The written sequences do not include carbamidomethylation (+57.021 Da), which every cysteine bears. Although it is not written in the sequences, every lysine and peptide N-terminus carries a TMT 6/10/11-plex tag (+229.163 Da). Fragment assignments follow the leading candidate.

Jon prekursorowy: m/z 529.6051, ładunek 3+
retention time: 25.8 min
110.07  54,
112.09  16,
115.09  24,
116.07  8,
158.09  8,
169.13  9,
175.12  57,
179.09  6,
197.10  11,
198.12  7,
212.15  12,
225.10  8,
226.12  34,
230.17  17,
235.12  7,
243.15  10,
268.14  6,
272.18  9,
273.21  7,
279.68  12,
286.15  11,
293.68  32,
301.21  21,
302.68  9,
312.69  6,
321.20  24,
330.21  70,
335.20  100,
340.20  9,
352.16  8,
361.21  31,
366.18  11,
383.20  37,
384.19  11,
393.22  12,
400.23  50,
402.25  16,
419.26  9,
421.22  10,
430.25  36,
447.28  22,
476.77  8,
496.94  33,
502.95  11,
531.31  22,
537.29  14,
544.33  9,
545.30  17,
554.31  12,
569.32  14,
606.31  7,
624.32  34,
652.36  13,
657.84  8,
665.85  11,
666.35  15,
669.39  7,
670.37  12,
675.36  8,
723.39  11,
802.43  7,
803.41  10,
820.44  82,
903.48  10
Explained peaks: [(110.07, "immonium H"), (112.09, "immonium R-NH3"), (158.09, "y(1)-NH3"), (175.12, "y(1)"), (197.10, "int SH-CO"), (198.12, "int PQ-CO"), (225.10, "int SH"), (226.12, "int PQ"), (230.17, "tag ion"), (235.12, "int HP"), (273.21, "a(1)"), (286.15, "y(2)-NH3"), (293.68, "b(3)^2+"), (301.21, "b(1)"), (335.20, "b(4)-H3PO4^2+"), (383.20, "y(3)-NH3"), (384.19, "b(4)^2+"), (400.23, "y(3)"), (402.25, "a(2)"), (421.22, "int PVSH"), (430.25, "b(2)"), (476.77, "b(7)-H3PO4^2+"), (496.94, "prec-H3PO4^3+"), (537.29, "y(4)"), (545.30, "b(8)-H3PO4^2+"), (569.32, "b(3)-NH3"), (606.31, "y(5)-H2O"), (624.32, "y(5)"), (669.39, "b(4)-H3PO4"), (723.39, "y(6)"), (802.43, "y(7)-H2O"), (803.41, "y(7)-NH3"), (820.44, "y(7)"), (903.48, "y(8)-H3PO4")]
Suggested sequence: AERT[+79.9663]PVSHPQR, 99%
Intensity explained: 65% | Bonds covered: 9 of 10 | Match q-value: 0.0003 | Protein match: Uncharacterized protein KIAA1671 (KIAA1671, Q9BY89) | Protein's organism: Homo sapiens | Precursor neutral mass: 1585.793 Da

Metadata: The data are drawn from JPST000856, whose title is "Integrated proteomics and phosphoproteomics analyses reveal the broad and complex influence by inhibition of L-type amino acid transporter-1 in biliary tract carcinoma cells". organism=Homo sapiens. Recorded for this sample: strain: KKU-213; material: biliary tract cancer cells; extract: IMAC phosphopeptide enrichment. Protein digestion was performed with trypsin. Instrument | Q Exactive.